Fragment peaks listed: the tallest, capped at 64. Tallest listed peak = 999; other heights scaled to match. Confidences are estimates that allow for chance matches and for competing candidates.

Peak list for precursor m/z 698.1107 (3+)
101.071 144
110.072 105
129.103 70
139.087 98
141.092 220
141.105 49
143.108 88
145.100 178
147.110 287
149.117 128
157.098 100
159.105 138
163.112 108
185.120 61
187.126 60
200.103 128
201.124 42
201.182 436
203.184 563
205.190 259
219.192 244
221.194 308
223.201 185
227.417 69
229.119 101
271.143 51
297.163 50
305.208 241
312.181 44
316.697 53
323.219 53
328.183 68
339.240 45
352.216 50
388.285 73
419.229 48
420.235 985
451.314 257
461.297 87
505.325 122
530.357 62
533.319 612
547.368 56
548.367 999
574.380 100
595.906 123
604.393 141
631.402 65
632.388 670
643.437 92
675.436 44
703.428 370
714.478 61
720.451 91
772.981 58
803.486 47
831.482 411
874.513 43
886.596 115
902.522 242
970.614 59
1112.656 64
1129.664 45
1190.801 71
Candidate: [iTRAQ8plex]-DLVAQAPLK[iTRAQ8plex]PK[iTRAQ8plex]
Posterior probability: 0.99
Alternatives: nothing close
Formula: C75[13C]21H166N23[15N]3O24; Theoretical neutral mass: 2091.3184 Da; Precursor mass error: -3.9 ppm; Matched intensity: 53%; Cleavages seen: 9 of 10; Measured neutral mass: 2091.310 Da
Identified fragments: 101.07 = immonium Q | 200.10 = AQ internal | 305.21 = whole tag | 420.24 = b1 | 451.31 = y1 | 505.33 = a2 | 530.36 = y2-H2O | 533.32 = b2 | 548.37 = y2 | 595.91 = y5++ | 604.39 = a3 | 632.39 = b3 | 643.44 = PLK[iTRAQ8plex] internal | 703.43 = b4 | 714.48 = APLK[iTRAQ8plex] internal | 772.98 = b9++ | 803.49 = a5 | 831.48 = b5 | 902.52 = b6 | 1112.66 = b8 | 1190.80 = y5

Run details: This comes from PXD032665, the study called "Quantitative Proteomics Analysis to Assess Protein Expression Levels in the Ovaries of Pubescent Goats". The sample was prepared from Capra hircus. The sample: strain: Anhui white goat; material: ovary; itraq mix: prepubertal and pubertal ovaries. Protease: trypsin. The mass spectrometer used for acquisition was Q Exactive HF.